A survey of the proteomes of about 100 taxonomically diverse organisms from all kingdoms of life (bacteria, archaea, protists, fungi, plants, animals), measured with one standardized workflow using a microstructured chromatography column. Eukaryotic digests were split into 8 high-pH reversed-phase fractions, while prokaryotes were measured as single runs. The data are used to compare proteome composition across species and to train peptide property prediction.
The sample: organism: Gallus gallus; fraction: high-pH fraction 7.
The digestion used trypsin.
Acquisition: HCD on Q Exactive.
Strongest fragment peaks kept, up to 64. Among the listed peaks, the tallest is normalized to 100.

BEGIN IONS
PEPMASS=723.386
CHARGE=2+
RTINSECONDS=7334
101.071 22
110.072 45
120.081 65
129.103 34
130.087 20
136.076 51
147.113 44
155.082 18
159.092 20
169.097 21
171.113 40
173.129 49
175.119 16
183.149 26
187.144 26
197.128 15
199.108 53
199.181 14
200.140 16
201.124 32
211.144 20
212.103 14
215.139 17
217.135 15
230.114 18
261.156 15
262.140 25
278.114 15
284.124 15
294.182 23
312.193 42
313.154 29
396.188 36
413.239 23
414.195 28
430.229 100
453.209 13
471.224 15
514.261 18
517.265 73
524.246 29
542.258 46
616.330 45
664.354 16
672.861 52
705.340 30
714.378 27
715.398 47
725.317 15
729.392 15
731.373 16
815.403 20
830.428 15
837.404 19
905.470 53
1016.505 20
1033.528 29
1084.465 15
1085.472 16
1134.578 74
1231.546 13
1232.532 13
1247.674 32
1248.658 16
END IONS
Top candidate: TPLTQW(+3.99)VVSPADK
How sure: highly likely, 90%
Formula: C65H104N16O21; Calculated monoisotopic mass: 1444.7562 Da; Share of listed intensity explained: 60%; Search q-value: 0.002; Observed mass: 1444.757 Da; Residues whose order the peaks leave open: P10-A11
Matched peaks: 101.071 is imm. Q, 129.103 is y1-H2O, 130.087 is y1-NH3, 147.113 is y1, 159.092 is imm. W, 169.097 is int. PA, 171.113 is a2, 183.149 is int. PL-CO, 187.144 is int. LT-CO, 197.128 is int. LT-H2O, 199.108 is b2, 211.144 is int. PL, 212.103 is int. TQ-H2O, 215.139 is int. LT, 230.114 is int. TQ, 262.140 is y2, 284.124 is int. PAD, 294.182 is b3-H2O, 312.193 is b3, 413.239 is b4, 430.229 is y4, 517.265 is y5, 616.330 is y6, 664.354 is y12-NH3(2+), 672.861 is y12(2+), 714.378 is parent-H2O(2+), 715.398 is y7, 729.392 is int. PLTQW(+3.99)V, 731.373 is b6, 905.470 is y8, 1016.505 is y9-NH3, 1033.528 is y9, 1134.578 is y10, 1247.674 is y11